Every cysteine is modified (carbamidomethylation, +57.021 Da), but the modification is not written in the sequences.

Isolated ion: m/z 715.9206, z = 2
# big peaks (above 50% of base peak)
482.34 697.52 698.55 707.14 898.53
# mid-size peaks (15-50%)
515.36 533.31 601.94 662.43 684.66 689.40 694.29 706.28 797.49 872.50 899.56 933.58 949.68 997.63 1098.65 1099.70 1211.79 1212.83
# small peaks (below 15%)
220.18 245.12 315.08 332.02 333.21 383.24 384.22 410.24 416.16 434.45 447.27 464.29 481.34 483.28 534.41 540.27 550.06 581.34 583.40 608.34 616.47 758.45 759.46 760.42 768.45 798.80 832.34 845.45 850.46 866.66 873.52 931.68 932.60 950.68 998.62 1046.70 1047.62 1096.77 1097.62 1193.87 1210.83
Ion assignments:
y4: 482.34
y5 +V: 581.34
y7 +SE: 797.49
y8 +T: 898.53
y9 +V: 997.63
y10 +T: 1098.65
y10(2+): 550.06
y11 +I: 1211.79
b2 +SK[Label:2H(4)]: 220.18
b3 +I: 333.21
b4 +T: 434.45
b5 +V: 533.31
b8 +TSE: 850.46
b9 +V: 949.68
b10 +P: 1046.70
y4-18: 464.29
b5-18: 515.36
b6-18: 616.47
b9-18: 931.68
b9-17: 932.60
parent-18(2+): 707.14
y4 isotope: 483.28
b5 isotope: 534.41
y8 isotope: 899.56
b9 isotope: 950.68
y9 isotope: 998.62
b10 isotope: 1047.62
y10 isotope: 1099.70
y11 isotope: 1212.83
Likeliest peptide: SK[Label:2H(4)]ITVTSEVPFSK[Label:2H(4)]
Estimated confidence: very high
Modified residues: a SILAC label on K2 and a SILAC label on K13 | Elemental formula: C64H99[2H]8N15O21 | Error: -0.1 ppm | Matched intensity: 53% | Cleavages seen: 8 of 12 | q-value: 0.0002 | Protein match: Large ribosomal subunit protein eL22 (RPL22, P35268) | Protein positions: 68-80 | Taxon: Homo sapiens | Measured neutral mass: 1429.827 Da | Order taken from the database: S1-K2, S7-E8, F11-K13

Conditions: The origin of the sample is Homo sapiens. Conditions of this sample: strain: Flp-In T-REx 293; material: cells; time: 3 h induction. Digestion: trypsin. For these measurements the instrument was LTQ Orbitrap Elite. Fragments were measured at unit resolution, so match them within 0.5 m/z.